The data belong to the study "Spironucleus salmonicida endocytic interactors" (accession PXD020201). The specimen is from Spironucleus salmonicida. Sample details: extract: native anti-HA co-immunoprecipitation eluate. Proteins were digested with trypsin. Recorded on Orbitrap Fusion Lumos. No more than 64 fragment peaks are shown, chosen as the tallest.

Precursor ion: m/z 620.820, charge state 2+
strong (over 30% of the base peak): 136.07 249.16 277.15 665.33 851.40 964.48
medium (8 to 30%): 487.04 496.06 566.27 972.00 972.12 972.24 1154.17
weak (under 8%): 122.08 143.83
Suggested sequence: YLIGEVNYGGR, 90%
Mods: none; Chemical formula: C56H85N15O17; Monoisotopic mass: 1239.6248 Da; Bonds covered: 4 of 10; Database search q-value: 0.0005; Observed mass: 1239.625 Da; Order not fixed by the main ion series: Y1-L2, G4-E5, N7-R11
Peak assignments:
* 136.07 = imm. Y
* 249.16 = a(2)
* 277.15 = b(2)
* 566.27 = y(5)
* 665.33 = y(6)
* 851.40 = y(8)
* 964.48 = y(9)